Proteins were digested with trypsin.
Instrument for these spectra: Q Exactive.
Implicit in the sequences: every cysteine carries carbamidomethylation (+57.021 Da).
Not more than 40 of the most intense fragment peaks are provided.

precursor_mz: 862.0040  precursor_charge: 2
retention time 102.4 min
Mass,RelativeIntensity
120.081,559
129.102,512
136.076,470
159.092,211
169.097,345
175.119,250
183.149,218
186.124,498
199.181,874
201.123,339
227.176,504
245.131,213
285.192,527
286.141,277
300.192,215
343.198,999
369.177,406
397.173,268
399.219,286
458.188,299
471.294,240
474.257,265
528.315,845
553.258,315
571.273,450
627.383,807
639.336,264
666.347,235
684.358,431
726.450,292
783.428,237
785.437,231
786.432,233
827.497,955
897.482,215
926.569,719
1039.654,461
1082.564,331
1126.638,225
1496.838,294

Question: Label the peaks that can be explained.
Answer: 169.097 internal-PA | 186.124 internal-GK | 199.181 a2 | 201.123 internal-VT | 227.176 b2 | 285.192 internal-VGK | 286.141 internal-LGD | 300.192 internal-VTV | 343.198 y4 | 471.294 y5 | 528.315 y6 | 553.258 b6-18 | 571.273 b6 | 627.383 y7 | 666.347 b7-18 | 684.358 b7 | 726.450 y8 | 827.497 y9 | 926.569 y10 | 1039.654 y11 | 1496.838 y16

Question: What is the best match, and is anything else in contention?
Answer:
#1 LLGDGDLLVTVVGKPAGV - high, 99%

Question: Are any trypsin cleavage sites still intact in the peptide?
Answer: No, none.

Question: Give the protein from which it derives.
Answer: Insulinase family protein (F7D13_11105, A0ABX6EID5, Methylocystis rosea), residues 410 to 427 (not unique: other genes encoding it, 1).

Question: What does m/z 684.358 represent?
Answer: The peak at m/z 684.358 belongs to b7, i.e. the first 7 residues (LLGDGDL), charge 1+.

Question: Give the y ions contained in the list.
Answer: y4, y5, y6, y7, y8, y9, y10, y11 and y16.